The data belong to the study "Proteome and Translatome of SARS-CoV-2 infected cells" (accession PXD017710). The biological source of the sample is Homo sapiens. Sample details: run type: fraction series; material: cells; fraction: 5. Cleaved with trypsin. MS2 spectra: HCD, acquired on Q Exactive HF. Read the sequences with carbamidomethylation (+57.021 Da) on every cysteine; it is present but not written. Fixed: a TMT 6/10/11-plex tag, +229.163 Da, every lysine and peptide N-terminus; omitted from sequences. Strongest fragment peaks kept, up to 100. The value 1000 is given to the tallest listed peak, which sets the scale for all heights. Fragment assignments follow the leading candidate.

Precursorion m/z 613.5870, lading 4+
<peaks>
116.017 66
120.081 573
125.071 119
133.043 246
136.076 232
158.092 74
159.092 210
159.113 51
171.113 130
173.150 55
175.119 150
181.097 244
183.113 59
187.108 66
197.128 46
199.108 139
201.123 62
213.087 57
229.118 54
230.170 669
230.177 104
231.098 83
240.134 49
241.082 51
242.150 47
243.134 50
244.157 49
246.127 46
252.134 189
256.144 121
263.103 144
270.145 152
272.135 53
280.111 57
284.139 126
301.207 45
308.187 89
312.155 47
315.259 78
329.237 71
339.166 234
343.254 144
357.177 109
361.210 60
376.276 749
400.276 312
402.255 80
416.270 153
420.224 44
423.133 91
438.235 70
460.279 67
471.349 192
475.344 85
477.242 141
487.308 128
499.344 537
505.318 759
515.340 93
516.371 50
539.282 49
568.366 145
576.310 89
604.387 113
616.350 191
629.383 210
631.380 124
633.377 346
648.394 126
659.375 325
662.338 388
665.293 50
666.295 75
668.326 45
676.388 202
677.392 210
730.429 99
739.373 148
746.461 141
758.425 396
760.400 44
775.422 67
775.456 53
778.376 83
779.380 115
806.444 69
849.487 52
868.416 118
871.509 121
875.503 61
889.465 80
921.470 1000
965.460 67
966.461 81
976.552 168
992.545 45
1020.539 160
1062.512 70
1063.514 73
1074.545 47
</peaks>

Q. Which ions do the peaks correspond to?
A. {"376.276": "y1 +K", "505.318": "y2 +E", "633.377": "y3 +Q", "746.461": "y4 +I", "875.503": "y5 +E", "976.552": "y6 +T", "343.254": "b1 +L", "400.276": "b2 +G", "499.344": "b3 +V", "659.375": "b4 +C", "806.444": "b5 +F", "921.470": "b6 +D", "1020.539": "b7 +V", "487.308": "y2-H2O", "244.157": "y2-H2O 2+", "616.350": "y3-NH3", "308.187": "y3-H2O 2+", "315.259": "a1", "471.349": "a3", "631.380": "a4", "992.545": "a7", "159.113": "SV-CO internal", "171.113": "PT-CO internal", "181.097": "PT-H2O internal", "183.113": "VT-H2O internal", "187.108": "SV internal", "197.128": "VP internal", "199.108": "PT internal", "201.123": "VT internal", "213.087": "TE-H2O internal", "231.098": "TE internal", "242.150": "IQ internal", "243.134": "EI internal", "252.134": "PTA-H2O internal", "263.103": "FD internal", "270.145": "PTA internal", "312.155": "DVP internal", "357.177": "PTAS internal", "423.133": "CFD internal", "120.081": "imm F", "133.043": "imm C(cam)", "230.170": "whole tag"}

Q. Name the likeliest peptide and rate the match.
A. LGVCFDVPTASVTEIQEK
P(correct): 99%
Could also be: none found